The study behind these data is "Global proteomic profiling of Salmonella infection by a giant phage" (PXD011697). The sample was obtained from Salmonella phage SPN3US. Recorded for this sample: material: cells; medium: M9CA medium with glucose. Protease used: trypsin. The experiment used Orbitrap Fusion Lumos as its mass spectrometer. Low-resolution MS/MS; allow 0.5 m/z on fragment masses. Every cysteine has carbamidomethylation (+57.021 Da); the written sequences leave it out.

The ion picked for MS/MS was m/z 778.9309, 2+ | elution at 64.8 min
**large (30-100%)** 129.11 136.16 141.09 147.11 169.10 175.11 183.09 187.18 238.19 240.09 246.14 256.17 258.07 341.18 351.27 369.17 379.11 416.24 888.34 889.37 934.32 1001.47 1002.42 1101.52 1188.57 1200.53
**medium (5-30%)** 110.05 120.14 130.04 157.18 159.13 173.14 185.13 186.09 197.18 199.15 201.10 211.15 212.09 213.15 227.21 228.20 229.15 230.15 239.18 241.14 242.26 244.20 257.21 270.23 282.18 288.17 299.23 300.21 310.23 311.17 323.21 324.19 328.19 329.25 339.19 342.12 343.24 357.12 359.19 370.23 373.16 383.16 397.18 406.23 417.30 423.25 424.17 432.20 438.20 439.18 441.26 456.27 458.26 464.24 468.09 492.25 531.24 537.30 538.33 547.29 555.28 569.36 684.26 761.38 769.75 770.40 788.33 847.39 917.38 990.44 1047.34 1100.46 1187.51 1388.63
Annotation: 147.11 y1; 889.37 y8; 990.44 y9; 1200.53 y11; 258.07 b2; 357.12 b3; 129.11 y1-18; 240.09 b2-18; 339.19 b3-18; 329.25 a3; 769.75 parent-18(2+)
Candidate: EQVPLTEQVATLTK
Confidence: moderate, 75%
Runners-up: ALTGLSPDEIVSQVK, very weak, 10%
Another sequence also explains some of the peaks.
Precursor neutral mass: 1555.847 Da